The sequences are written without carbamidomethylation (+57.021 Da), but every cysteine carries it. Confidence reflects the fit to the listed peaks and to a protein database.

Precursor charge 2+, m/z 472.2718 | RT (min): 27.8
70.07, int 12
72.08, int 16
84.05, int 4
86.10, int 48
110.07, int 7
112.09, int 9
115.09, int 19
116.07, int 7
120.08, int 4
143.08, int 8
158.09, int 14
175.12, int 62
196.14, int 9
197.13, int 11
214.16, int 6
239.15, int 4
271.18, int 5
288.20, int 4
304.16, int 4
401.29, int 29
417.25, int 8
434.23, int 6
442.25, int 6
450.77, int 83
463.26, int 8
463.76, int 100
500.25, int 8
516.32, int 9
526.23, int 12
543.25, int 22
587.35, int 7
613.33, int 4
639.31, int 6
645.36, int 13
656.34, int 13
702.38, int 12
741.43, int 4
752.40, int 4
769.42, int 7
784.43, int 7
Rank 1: [+43.0058]-VREDLLR
Assignment confidence: 90%
Mods: carbamylation on the N-terminus
Theoretical neutral mass: 942.5247 Da
Share of listed intensity explained: 68%
Species: Candidatus Nitrospira
Measured neutral mass: 942.529 Da
Residues the ladder does not order: none
Assigned peaks: 72.08 immonium V, 84.05 immonium E-H2O, 86.10 immonium L/I, 112.09 immonium R-NH3, 115.09 a1, 143.08 b1, 158.09 y1-NH3, 175.12 y1, 271.18 y2-NH3, 288.20 y2, 401.29 y3, 463.26 parent-H2O^2+, 463.76 parent-NH3^2+, 516.32 y4, 526.23 b4-NH3, 543.25 b4, 639.31 b5-NH3, 645.36 y5, 656.34 b5, 741.43 a6, 752.40 b6-NH3, 769.42 b6, 784.43 y6-NH3

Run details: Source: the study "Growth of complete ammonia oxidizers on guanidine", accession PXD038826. In terms of species, the sample is from Candidatus Nitrospira inopinata. The protease used was trypsin. Mass spectrometer: Q Exactive HF. Fragmentation method: HCD.